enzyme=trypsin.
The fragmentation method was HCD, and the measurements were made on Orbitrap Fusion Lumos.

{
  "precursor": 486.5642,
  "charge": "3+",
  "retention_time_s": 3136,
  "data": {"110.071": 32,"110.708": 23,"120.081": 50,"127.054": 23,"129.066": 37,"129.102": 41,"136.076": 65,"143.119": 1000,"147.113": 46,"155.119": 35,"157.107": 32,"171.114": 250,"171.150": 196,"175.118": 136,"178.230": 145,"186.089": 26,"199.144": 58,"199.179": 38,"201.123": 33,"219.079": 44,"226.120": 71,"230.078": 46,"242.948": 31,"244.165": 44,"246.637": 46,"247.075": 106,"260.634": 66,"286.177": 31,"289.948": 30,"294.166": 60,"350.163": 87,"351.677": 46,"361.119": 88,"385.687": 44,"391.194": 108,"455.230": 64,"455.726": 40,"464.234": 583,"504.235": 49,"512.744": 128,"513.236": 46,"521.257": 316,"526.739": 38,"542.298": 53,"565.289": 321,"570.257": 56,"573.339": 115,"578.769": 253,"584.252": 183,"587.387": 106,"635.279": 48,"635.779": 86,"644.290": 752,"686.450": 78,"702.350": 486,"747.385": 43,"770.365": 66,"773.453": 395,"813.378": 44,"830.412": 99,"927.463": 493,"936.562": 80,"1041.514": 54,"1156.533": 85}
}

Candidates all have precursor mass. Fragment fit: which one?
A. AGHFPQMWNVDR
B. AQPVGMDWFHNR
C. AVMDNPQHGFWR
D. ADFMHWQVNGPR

AVMDNPQHGFWR, labeled C. Matched fragment ions of the b and y series: 2 for A, 1 for B, 13 for C and 2 for D.

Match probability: 99%
Peaks accounted for: 175.118 = y(1); 565.289 = y(4); 702.350 = y(5); 351.677 = y(5)++; 830.412 = y(6); 927.463 = y(7); 464.234 = y(7)++; 1041.514 = y(8); 521.257 = y(8)++; 1156.533 = y(9); 578.769 = y(9)++; 644.290 = y(10)++; 171.114 = b(2); 157.107 = y(1)-H2O; 813.378 = y(6)-NH3; 455.726 = y(7)-NH3++; 512.744 = y(8)-NH3++; 570.257 = y(9)-NH3++; 635.279 = y(10)-H2O++; 635.779 = y(10)-NH3++; 143.119 = a(2); 219.079 = int. MD-CO; 226.120 = int. PQ; 230.078 = int. DN; 247.075 = int. MD; 361.119 = int. MDN; 110.071 = immonium H; 120.081 = immonium F